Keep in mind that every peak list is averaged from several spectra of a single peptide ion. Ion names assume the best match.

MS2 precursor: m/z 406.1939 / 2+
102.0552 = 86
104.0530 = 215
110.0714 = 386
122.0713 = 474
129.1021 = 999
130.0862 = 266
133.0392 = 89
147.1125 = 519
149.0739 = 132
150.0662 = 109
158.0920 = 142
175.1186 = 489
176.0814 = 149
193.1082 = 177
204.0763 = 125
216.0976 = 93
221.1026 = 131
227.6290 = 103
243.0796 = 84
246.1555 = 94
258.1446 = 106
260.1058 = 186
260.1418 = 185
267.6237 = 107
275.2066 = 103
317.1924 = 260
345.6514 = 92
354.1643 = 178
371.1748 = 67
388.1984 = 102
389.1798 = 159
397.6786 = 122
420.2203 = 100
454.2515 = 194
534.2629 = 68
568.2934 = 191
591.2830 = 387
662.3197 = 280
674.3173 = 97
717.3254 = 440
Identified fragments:
175.1186	y(1)
246.1555	y(2)
317.1924	y(3)
454.2515	y(4)
227.6290	y(4)^2+
568.2934	y(5)
158.0920	y(1)-NH3
216.0976	a(2)
397.6786	p-NH3^2+
102.0552	immonium E
110.0714	immonium H
Plausible peptides:
* NENHAAR 99%
Modified residues: none

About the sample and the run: Taxonomy: Escherichia coli. The fragmentation method was HCD.